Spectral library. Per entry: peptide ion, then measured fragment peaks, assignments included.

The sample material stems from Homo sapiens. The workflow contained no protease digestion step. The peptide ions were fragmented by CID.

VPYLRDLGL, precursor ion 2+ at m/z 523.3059
151.086	92	?
151.094	42	?
169.133	14	a2
178.243	88	?
178.253	68	?
189.122	18	y2
197.128	45	b2
213.914	11	?
253.118	15	?
265.117	18	?
283.047	19	?
300.061	17	?
301.058	45	?
360.189	13	b3
396.754	12	?
399.220	13	y4-H2O
415.249	39	?
425.244	128	y7++
425.287	13	?
429.247	19	b7++
432.756	12	?
450.768	15	?
457.759	19	b8++
462.319	35	?
464.765	17	y8-H2O++
473.273	21	b4
473.770	999	y8++
476.959	12	?
482.558	10	?
500.300	31	?
501.221	17	?
504.111	11	?
505.238	20	?
505.365	68	?
506.084	14	?
507.102	120	?
545.495	45	?
550.897	11	?
560.303	12	?
573.333	95	y5
629.372	14	b5
669.393	52	y6-NH3
686.418	96	y6
693.437	22	?
773.046	11	?
782.476	76	?
792.508	39	?
822.507	32	?
849.480	295	y7
857.488	70	b7
902.401	19	?
914.508	41	b8
946.533	71	y8
1015.682	11	?
1028.408	11	?
Est. probability: 99%

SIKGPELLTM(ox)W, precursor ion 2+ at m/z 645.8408
178.247	628	?
249.089	51	?
307.187	36	?
339.503	41	?
343.642	40	?
352.132	75	y2
403.263	37	?
431.877	38	?
442.294	55	?
449.239	47	?
453.179	337	y3
460.304	215	?
478.313	460	?
530.766	146	?
534.790	65	b10-H2O++
566.262	118	y4
571.786	175	?
574.349	47	?
580.297	415	?
591.345	58	?
596.721	50	?
609.356	217	?
612.334	135	b6
613.841	76	parent-CH4SO++
624.438	48	?
627.367	999	?
628.104	44	?
654.270	198	?
654.471	113	?
654.530	72	?
659.562	81	?
659.734	56	?
665.768	74	?
679.347	143	y5
684.585	175	?
686.741	151	?
696.418	59	?
697.783	57	?
702.072	145	?
708.760	68	?
712.491	46	?
725.417	217	b7
732.629	47	?
742.288	70	?
838.504	424	b8
913.487	67	?
939.548	158	b9
962.463	541	y8
1061.527	64	?
1086.584	215	b10
1090.558	185	y9
Est. probability: 99%